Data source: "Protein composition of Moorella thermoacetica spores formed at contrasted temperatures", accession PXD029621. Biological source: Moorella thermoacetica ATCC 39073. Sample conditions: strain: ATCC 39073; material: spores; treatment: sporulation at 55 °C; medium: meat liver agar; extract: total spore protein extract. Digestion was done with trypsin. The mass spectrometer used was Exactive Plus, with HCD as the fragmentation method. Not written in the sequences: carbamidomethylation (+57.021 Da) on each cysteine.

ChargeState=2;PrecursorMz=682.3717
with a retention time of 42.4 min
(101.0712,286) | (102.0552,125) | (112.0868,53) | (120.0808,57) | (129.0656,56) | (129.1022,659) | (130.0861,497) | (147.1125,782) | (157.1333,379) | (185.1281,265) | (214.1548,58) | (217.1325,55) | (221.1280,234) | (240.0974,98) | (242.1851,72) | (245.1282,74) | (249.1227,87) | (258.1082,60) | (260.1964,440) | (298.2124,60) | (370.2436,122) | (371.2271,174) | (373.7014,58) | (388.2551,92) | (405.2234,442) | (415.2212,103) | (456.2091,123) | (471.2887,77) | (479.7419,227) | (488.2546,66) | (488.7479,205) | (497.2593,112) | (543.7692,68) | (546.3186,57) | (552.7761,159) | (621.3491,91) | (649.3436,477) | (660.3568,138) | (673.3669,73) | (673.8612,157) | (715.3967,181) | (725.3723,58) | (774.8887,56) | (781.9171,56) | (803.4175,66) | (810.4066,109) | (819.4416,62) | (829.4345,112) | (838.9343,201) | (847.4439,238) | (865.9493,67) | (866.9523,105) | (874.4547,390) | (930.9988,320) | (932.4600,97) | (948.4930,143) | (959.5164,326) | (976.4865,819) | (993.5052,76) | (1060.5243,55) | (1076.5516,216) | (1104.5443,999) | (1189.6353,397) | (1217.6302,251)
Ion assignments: 1104.5443: b9; 976.4865: b8; 147.1125: y1; 129.1022: y1-H2O; 130.0861: y1-NH3; 649.3436: b5; 405.2234: b3; 260.1964: y2; 1189.6353: a10; 959.5164: y8; 101.0712: Imm-Q; 1217.6302: b10; 847.4439: b7; 221.1280: a2; 479.7419: b8-H2O 2+; 1076.5516: a9; 488.7479: b8 2+; 715.3967: y6; 371.2271: y3-NH3; 552.7761: b9 2+; 673.8612: prec-NH3 2+; 948.4930: a8; 102.0552: Imm-E; 456.2091: internal PTEQ; 370.2436: y3-H2O; 829.4345: b7-H2O; 415.2212: b7-H2O 2+; 240.0974: internal EQ-H2O; 388.2551: y3; 621.3491: a5; 249.1227: b2; 245.1282: internal PF; 673.3669: prec-H2O 2+; 242.1851: y2-H2O; 543.7692: b9-H2O 2+; 258.1082: internal EQ; 373.7014: b6 2+; 120.0808: Imm-F; 217.1325: internal PF-CO; 112.0868: Imm-R-NH3
Match: TFRPFPTEQIK
Probability correct: 0.99
Formula: C64H98N16O17 | Monoisotopic mass: 1362.7296 Da | Measured neutral mass: 1362.729 Da | Order not fixed by the main ion series: T1-F2, P4-F5